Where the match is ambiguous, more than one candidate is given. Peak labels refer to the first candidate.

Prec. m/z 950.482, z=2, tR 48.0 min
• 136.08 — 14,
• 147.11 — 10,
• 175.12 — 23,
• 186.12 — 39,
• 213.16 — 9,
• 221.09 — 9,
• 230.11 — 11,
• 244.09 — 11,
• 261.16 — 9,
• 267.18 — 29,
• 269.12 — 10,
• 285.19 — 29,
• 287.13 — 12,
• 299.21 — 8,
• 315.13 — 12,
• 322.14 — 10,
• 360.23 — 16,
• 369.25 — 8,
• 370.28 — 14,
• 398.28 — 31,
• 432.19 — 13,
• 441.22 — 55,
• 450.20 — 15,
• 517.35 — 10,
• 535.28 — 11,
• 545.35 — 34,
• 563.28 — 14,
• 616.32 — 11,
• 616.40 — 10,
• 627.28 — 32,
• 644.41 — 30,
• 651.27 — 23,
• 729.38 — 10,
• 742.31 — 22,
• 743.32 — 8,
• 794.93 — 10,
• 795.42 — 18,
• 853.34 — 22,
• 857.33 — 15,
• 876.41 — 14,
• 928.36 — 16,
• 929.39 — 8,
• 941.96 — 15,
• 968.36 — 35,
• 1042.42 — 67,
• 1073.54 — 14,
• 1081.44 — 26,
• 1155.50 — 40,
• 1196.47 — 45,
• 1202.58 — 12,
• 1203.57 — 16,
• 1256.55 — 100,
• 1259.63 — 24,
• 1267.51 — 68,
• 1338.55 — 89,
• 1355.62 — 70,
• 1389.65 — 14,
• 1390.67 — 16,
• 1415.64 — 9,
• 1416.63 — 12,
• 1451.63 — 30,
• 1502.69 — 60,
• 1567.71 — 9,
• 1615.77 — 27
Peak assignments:
- y1 +R, 175.12
- y3 +HE, 441.22
- y5 +AD, 627.28
- y6 +D, 742.31
- y7 +D, 857.33
- y9 +NA, 1042.42
- y10 +I, 1155.50
- y11 +T, 1256.55
- y12 +V, 1355.62
- y13 +F, 1502.69
- y14 +L, 1615.77
- b2 +GK, 186.12
- b3 +V, 285.19
- b4 +L, 398.28
- b5 +F, 545.35
- b6 +V, 644.41
- y2-17, 287.13
- b3-18, 267.18
- a4, 370.28
- a5, 517.35
- p-17^2, 941.96
- VL internal, 213.16
- LF internal, 261.16
- VLF internal, 360.23
Assignment: GKVLFVTINADDADHER 0.99
Modified residues: none
Chemical formula: C82H130N24O28
Monoisotopic mass: 1898.9486 Da
Share of listed intensity explained: 52%
Backbone bonds with an ion: 12 of 16
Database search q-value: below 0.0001
From protein: Protein disulfide-isomerase (100121753, A0A7M7G6G1)
Location: 283-299
Taxon: Nasonia vitripennis
Neutral mass: 1898.949 Da
Order not fixed by the main ion series: G1-K2, N9-A10, A13-D14, H15-E16
Probable second peptide in the scan: YGTQLAADIDSDC(+57.02)GGETK (2+, m/z 950.92): y1 147.11, b2 221.09, b3 322.14, b4 450.20, b5 563.28, y6 651.27, y8 853.34, y9 968.36, y10 1081.44, y11 1196.47, y12 1267.51, y13 1338.55, y14 1451.63

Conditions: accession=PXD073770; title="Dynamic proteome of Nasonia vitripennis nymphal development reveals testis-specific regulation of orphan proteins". The sample under study is from Nasonia vitripennis. Enzymatic digestion was performed using trypsin. Which instrument? Q Exactive HF.